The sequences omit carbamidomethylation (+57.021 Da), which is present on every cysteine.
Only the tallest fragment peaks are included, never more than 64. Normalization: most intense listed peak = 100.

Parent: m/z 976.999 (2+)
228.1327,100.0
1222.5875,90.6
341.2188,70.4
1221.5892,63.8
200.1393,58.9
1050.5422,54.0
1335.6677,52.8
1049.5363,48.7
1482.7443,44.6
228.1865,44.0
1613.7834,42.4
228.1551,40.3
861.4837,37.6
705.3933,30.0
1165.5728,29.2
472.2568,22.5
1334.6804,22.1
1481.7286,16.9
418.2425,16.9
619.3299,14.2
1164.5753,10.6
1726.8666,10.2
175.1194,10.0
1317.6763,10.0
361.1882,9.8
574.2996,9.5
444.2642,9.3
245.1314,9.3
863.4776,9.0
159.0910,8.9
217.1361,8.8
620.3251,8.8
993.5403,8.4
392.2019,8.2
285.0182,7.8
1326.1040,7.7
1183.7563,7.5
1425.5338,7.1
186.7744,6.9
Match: NIIMFLGDGMGVSTVTAAR
Probability: 99%
Calculated monoisotopic mass: 1951.9860 Da
Explained intensity: 71%
Backbone bonds with an ion: 12 of 18
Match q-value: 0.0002
Protein match: Alkaline phosphatase (ALPL, A0A3Q2GYF5)
Organism: Equus caballus
Peak annotations: 175.1194 [y1+] | 418.2425 [y4+] | 705.3933 [y7+] | 861.4837 [y9+] | 1049.5363 [y11+] | 1164.5753 [y12+] | 1221.5892 [y13+] | 1334.6804 [y14+] | 1481.7286 [y15+] | 228.1327 [b2+] | 341.2188 [b3+] | 472.2568 [b4+] | 619.3299 [b5+] | 1335.6677 [b13+] | 200.1393 [a2+] | 444.2642 [a4+] | 217.1361 [internal-IM-CO] | 245.1314 [internal-IM] | 392.2019 [internal-IMF] | 1050.5422 [y11+ iso1] | 1222.5875 [y13+ iso1]

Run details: Sample source (organism): Equus caballus. Proteolytic enzyme: trypsin. These are HCD spectra acquired on Q Exactive HF.